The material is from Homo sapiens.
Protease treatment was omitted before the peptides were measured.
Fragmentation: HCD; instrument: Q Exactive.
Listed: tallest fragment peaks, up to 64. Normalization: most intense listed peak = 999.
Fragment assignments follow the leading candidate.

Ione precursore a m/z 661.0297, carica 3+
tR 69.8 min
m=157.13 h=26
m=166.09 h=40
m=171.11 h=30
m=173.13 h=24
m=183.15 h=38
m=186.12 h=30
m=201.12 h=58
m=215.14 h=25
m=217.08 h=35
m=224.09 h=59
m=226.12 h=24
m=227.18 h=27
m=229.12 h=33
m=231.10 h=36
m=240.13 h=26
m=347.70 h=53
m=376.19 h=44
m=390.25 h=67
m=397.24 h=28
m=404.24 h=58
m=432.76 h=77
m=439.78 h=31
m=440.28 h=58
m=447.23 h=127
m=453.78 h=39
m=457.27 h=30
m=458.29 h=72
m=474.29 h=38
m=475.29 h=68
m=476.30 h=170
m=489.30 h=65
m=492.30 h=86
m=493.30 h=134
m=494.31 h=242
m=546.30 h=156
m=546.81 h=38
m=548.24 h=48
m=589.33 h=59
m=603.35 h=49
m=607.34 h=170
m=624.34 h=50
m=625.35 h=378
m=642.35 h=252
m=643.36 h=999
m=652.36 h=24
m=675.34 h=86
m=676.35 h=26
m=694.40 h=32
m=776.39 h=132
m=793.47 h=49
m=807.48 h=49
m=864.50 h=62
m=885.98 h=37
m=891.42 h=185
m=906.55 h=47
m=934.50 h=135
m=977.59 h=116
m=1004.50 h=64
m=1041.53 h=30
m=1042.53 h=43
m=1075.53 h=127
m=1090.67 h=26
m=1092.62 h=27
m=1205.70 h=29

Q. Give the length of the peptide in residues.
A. Residues: 18.

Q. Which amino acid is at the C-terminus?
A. That is arginine (R).

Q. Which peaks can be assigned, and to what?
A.
y3 +SNR: 376.19
y4 +A: 447.23
y5 +V: 546.30
y6 +E: 675.34
y7 +T: 776.39
y8 +D: 891.42
y9 +L: 1004.50
y10 +A: 1075.53
y16^2+: 885.98
y17^2+ +P: 934.50
b7: 807.48
b7^2+: 404.24
b8 +V: 906.55
b8^2+: 453.78
b9 +A: 977.59
b9^2+: 489.30
b10 +L: 1090.67
b11 +D: 1205.70
b11^2+: 603.35
a2: 183.15
int PNLRNV: 694.40

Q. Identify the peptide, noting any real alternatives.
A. IPNLRNVVALDTEVASNR
Estimated confidence: 99%
Alternative assignments: none close

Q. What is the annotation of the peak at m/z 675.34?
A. Ion y6 is the peak at m/z 675.34: the last 6 residues (EVASNR), charge 1+.

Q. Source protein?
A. Low-density lipoprotein receptor (LDLR, P01130), residues 423 to 440.

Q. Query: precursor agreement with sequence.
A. We calculate m/z 661.0324, so the error is -4.0 ppm.